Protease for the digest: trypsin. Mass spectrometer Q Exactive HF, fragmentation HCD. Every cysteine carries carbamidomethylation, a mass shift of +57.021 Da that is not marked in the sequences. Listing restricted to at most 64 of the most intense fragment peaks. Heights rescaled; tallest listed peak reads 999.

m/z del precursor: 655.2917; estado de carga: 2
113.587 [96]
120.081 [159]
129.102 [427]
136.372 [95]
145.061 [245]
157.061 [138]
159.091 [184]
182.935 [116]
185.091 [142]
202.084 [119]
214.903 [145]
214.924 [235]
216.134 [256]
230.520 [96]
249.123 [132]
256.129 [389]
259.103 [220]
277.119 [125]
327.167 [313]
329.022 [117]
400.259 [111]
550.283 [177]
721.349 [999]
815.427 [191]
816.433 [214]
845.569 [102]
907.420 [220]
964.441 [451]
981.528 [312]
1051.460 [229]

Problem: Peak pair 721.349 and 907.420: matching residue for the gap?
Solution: The observed gap, 186.071, agrees with the residue mass of tryptophan (W), 186.079.

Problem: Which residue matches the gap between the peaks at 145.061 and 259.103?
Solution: The separation is 114.042, consistent with asparagine (N) at residue mass 114.043.

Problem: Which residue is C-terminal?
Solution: K, that is, lysine.

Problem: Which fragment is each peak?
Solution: y5 at 550.283 | y7 +GN at 721.349 | y8 +W at 907.420 | y9 +G at 964.441 | y10 +S at 1051.460 | b2 +SG at 145.061 | b3 +N at 259.103 | y1-H2O at 129.102 | int. NS at 202.084 | W immonium at 159.091

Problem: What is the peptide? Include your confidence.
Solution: SGNSGWGNSTNTK
Reliability: 99%
Close rivals: none found

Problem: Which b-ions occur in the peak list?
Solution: b2 and b3.